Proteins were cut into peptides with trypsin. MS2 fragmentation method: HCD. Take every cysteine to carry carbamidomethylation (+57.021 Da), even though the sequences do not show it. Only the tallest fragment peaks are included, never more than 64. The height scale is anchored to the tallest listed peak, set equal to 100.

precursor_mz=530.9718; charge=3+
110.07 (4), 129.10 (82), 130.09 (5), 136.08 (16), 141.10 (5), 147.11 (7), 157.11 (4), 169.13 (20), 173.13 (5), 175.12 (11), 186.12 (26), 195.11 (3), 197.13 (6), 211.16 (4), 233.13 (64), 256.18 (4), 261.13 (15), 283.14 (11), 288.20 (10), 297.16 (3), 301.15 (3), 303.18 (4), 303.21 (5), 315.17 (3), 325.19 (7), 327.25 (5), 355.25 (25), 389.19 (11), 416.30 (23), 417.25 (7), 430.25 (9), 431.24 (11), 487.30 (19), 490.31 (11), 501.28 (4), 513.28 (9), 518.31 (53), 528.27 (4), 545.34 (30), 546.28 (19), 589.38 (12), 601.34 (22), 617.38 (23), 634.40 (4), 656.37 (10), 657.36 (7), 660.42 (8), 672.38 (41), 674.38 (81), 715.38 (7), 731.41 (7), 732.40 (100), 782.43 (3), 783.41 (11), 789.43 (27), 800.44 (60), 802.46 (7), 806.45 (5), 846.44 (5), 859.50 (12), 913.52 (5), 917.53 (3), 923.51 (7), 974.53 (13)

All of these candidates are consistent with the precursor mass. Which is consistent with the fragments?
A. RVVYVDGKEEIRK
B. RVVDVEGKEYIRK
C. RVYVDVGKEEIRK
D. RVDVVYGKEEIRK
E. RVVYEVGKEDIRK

Candidate A. Matched b and y ion counts: 15 for A, 5 for B, 12 for C, 11 for D and 6 for E.

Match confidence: confident, 99%
Ions assigned: 147.11: y1, 303.21: y2, 416.30: y3, 545.34: y4, 674.38: y5, 859.50: y7, 430.25: y7++, 974.53: y8, 256.18: b2, 355.25: b3, 518.31: b4, 617.38: b5, 732.40: b6, 789.43: b7, 917.53: b8, 129.10: y1-H2O, 130.09: y1-NH3, 656.37: y5-H2O, 501.28: b4-NH3, 715.38: b6-NH3, 327.25: a3, 490.31: a4, 589.38: a5, 186.12: int GK, 297.16: int GKE-H2O, 301.15: int DGK, 315.17: int GKE, 136.08: Y immonium
Probably co-isolated: M(ox)IQAAVQQR [z=2] - 175.12: y1, 261.13: b2, 303.18: y2, 389.19: b3, 431.24: y3, 601.34: y5, 672.38: y6, 800.44: y7, 913.52: y8